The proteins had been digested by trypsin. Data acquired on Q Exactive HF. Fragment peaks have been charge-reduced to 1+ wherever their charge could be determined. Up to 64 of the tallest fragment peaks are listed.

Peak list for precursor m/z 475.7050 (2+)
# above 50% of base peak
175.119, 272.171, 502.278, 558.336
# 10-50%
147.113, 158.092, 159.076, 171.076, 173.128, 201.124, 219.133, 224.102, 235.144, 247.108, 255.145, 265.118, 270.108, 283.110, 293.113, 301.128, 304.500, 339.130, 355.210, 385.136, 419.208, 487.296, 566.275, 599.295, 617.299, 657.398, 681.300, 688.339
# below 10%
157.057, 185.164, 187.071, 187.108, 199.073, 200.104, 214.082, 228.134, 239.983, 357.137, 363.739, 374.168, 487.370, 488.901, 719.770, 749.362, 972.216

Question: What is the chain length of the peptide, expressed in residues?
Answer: Residue count: 8.

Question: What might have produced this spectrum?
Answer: {"(-17.03)-QSADFM(+15.99)PR": "99%"}

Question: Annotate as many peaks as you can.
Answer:
y(1)-NH3	158.092
a(2)	171.076
y(1)	175.119
b(2)	199.073
y(2)-NH3	255.145
b(3)	270.108
y(2)	272.171
y(3)-CH4SO	355.210
a(4)	357.137
b(4)	385.136
y(3)	419.208
y(4)-CH4SO	502.278
y(4)	566.275
y(5)	681.300
y(6)-CH4SO	688.339

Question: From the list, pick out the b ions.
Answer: b2, b3 and b4.